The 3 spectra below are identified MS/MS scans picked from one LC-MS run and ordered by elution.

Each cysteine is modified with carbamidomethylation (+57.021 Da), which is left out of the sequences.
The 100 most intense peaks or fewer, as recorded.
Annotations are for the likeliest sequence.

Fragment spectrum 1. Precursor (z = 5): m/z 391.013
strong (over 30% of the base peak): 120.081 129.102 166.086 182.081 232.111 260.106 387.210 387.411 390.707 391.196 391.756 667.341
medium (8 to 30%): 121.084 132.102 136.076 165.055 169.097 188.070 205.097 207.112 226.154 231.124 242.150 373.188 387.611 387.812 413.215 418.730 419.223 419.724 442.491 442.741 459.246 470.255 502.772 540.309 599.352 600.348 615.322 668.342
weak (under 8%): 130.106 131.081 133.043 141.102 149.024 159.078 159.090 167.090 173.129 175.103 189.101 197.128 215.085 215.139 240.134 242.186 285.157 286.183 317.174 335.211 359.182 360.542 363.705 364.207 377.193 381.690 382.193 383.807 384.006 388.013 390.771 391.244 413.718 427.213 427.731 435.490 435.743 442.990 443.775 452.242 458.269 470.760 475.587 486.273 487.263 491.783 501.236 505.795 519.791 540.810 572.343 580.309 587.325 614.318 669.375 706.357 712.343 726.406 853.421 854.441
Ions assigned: 166.086 -> y1, 459.246 -> y3, 726.406 -> y6, 363.705 -> y6²⁺, 427.731 -> y7²⁺, 491.783 -> y8²⁺, 540.309 -> y9²⁺, 360.542 -> y9³⁺, 419.223 -> y7-NH3²⁺, 240.134 -> b2-H2O, 377.193 -> b3-H2O, 189.101 -> b3-H2O²⁺, 706.357 -> b6-H2O, 853.421 -> b7-H2O, 427.213 -> b7-H2O²⁺, 387.210 -> precursor-H2O⁵⁺, 387.411 -> precursor-NH3⁵⁺, 120.081 -> imm(F), 121.084 -> imm(F) M+1, 167.090 -> y1 M+1, 364.207 -> y6²⁺ M+1, 387.611 -> precursor-NH3⁵⁺ M+1, 387.812 -> precursor-NH3⁵⁺ M+2, 388.013 -> precursor-NH3⁵⁺ M+3, 419.724 -> y7-NH3²⁺ M+1, 540.810 -> y9²⁺ M+1
Ranked matches: {"EKHLESFPKQGPIRHF isolated at M+1": "highly likely, 90%"}

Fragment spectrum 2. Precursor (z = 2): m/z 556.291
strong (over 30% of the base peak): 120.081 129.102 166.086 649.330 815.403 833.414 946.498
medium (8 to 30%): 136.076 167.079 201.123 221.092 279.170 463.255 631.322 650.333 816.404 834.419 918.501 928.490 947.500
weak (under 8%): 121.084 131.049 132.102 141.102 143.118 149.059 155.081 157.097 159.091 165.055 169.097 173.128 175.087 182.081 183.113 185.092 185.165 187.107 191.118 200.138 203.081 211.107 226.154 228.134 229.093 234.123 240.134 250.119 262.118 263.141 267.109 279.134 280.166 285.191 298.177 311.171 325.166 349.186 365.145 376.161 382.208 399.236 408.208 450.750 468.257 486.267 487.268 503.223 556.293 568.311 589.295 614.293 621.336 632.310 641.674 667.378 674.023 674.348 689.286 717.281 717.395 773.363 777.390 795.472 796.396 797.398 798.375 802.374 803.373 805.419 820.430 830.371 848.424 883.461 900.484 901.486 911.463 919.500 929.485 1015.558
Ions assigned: 166.086 -> y1, 279.170 -> y2, 463.255 -> y4, 285.191 -> b3, 399.236 -> b4, 486.267 -> b5, 649.330 -> b6, 325.166 -> b6²⁺, 833.414 -> b8, 946.498 -> b9, 169.097 -> b2-NH3, 382.208 -> b4-NH3, 468.257 -> b5-H2O, 631.322 -> b6-H2O, 815.403 -> b8-H2O, 408.208 -> b8-H2O²⁺, 928.490 -> b9-H2O, 621.336 -> a6, 805.419 -> a8, 918.501 -> a9, 556.293 -> precursor²⁺, 129.102 -> int. GV-CO, 157.097 -> int. GV, 167.079 -> int. PS-H2O, 173.128 -> int. SL-CO, 183.113 -> int. SL-H2O, 185.092 -> int. PS, 201.123 -> int. SL, 280.166 -> int. PSL-H2O, 298.177 -> int. PSL, 365.145 -> int. NSY, 120.081 -> imm(F), 136.076 -> imm(Y), 121.084 -> imm(F) M+1, 487.268 -> b5 M+1, 650.333 -> b6 M+1, 816.404 -> b8-H2O M+1, 834.419 -> b8 M+1, 919.500 -> a9 M+1, 947.500 -> b9 M+1
Ranked matches: {"KGVNSYPSLF": "almost certain, 99%"}

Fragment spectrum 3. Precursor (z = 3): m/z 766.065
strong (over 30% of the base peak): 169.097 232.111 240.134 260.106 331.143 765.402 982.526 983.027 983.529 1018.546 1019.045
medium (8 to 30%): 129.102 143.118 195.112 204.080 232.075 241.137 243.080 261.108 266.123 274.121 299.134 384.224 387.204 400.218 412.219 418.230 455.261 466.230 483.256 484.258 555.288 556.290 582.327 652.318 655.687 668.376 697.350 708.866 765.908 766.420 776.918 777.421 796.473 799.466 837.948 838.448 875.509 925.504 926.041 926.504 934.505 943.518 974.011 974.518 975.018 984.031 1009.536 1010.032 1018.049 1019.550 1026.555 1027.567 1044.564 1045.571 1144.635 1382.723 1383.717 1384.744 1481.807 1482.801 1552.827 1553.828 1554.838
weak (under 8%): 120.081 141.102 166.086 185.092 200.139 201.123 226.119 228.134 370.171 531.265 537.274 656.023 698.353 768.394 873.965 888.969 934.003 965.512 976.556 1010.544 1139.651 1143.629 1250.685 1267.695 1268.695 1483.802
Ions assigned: 418.230 -> y4, 555.288 -> y5, 668.376 -> y6, 796.473 -> y7, 925.504 -> y8, 1026.555 -> y9, 1139.651 -> y10, 1267.695 -> y11, 1382.723 -> y12, 1481.807 -> y13, 1552.827 -> y14, 776.918 -> y14²⁺, 934.003 -> y17²⁺, 982.526 -> y18²⁺, 1018.049 -> y19²⁺, 260.106 -> b2, 331.143 -> b3, 400.218 -> y4-H2O, 537.274 -> y5-H2O, 1009.536 -> y9-NH3, 1250.685 -> y11-NH3, 768.394 -> y14-NH3²⁺, 974.011 -> y18-NH3²⁺, 232.111 -> a2, 765.402 -> precursor³⁺, 299.134 -> int. PSN, 370.171 -> int. APSN, 412.219 -> int. PSNI, 483.256 -> int. PSNIA, 582.327 -> int. PSNIAV, 261.108 -> b2 M+1, 484.258 -> int. PSNIA M+1, 556.290 -> y5 M+1, 777.421 -> y14²⁺ M+1, 926.504 -> y8 M+1, 934.505 -> y17²⁺ M+1, 974.518 -> y18-NH3²⁺ M+1, 975.018 -> y18-NH3²⁺ M+2, 983.027 -> y18²⁺ M+1, 983.529 -> y18²⁺ M+2, 984.031 -> y18²⁺ M+3, 1010.544 -> y9-NH3 M+1, 1018.546 -> y19²⁺ M+1, 1019.045 -> y19²⁺ M+2, 1019.550 -> y19²⁺ M+3, 1027.567 -> y9 M+1, 1268.695 -> y11 M+1, 1383.717 -> y12 M+1, 1482.801 -> y13 M+1, 1483.802 -> y13 M+2, 1553.828 -> y14 M+1, 1554.838 -> y14 M+2
Ranked matches: {"VCAPSNIAVDQLTEKIHQTGL isolated at M+2": "almost certain, 98%"}

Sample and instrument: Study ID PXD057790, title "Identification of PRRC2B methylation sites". Organism: Homo sapiens. Recorded for this sample: strain: HEK 293T; extract: chymotrypsin digest. enzyme=chymotrypsin. The instrument was Q Exactive, and the fragmentation method was HCD.